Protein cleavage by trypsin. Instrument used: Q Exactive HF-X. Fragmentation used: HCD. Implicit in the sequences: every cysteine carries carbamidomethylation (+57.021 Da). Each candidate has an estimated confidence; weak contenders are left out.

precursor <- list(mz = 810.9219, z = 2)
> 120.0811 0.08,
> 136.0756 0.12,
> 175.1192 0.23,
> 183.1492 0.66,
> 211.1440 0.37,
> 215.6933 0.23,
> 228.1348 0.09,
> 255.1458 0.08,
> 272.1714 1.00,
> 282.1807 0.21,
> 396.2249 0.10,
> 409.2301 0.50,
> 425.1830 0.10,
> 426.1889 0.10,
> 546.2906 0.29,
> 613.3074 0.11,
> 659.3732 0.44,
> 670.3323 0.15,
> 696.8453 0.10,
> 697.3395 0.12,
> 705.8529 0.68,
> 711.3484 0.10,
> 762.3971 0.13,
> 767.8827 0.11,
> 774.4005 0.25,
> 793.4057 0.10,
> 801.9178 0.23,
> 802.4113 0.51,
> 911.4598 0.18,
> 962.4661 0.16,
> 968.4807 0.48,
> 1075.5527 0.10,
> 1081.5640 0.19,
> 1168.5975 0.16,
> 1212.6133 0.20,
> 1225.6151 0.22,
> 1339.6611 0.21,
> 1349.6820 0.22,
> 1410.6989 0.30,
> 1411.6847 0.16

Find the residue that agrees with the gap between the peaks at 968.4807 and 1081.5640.
They sit 113.0833 apart, and that matches leucine or isoleucine (L/I) (residue mass 113.0841).

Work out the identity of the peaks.
175.1192 -> y1, 183.1492 -> a2, 211.1440 -> b2, 255.1458 -> y2-NH3, 272.1714 -> y2, 282.1807 -> b3, 396.2249 -> b4, 409.2301 -> y3, 546.2906 -> y4, 613.3074 -> y11++, 659.3732 -> y5, 670.3323 -> y12++, 696.8453 -> y13-H2O++, 697.3395 -> y13-NH3++, 705.8529 -> y13++, 762.3971 -> y14++, 774.4005 -> y6, 801.9178 -> precursor-H2O++, 802.4113 -> precursor-NH3++, 911.4598 -> y7, 962.4661 -> b10, 968.4807 -> y8, 1075.5527 -> b11, 1081.5640 -> y9, 1168.5975 -> y10, 1212.6133 -> b12, 1225.6151 -> y11, 1339.6611 -> y12, 1349.6820 -> b13, 1410.6989 -> y13

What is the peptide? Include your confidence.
{"PIANGSLGHDIHHPR": "very high, 99%"}